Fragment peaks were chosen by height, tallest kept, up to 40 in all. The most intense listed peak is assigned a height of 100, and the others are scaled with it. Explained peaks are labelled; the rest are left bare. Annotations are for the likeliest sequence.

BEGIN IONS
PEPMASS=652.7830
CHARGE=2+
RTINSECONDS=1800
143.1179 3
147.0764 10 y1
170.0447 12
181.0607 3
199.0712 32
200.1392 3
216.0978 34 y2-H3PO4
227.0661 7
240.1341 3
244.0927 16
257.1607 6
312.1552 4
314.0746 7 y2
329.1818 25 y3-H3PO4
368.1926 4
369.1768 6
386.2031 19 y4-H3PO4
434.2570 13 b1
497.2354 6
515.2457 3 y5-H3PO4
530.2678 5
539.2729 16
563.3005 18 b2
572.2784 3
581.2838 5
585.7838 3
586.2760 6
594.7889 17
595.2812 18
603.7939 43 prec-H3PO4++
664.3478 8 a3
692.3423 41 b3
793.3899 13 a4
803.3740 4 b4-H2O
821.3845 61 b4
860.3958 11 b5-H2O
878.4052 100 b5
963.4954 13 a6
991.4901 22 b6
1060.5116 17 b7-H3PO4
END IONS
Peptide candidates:
#1 [TMTpro]-EEEEGIS[Phospho]Q - very likely, 85%
#2 [TMTpro]-EEEEGLS[Phospho]Q - long shot, 10%
These differ only by I and L, which have the same mass.
Formula: C44[13C]7H83N10[15N]2O25P
Calculated monoisotopic mass: 1303.5505 Da
Bond coverage: 7 of 7
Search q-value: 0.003
Measured neutral mass: 1303.551 Da
Order not fixed by the main ion series: none

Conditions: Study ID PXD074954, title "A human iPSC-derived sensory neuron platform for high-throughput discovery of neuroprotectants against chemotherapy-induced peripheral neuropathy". Species: Homo sapiens. Conditions of this sample: run type: fraction series; extract: Fe-NTA phosphopeptide enrichment; fraction: 15. Peptides were produced with trypsin as the protease. MS instrument: Orbitrap Ascend | fragmentation: HCD.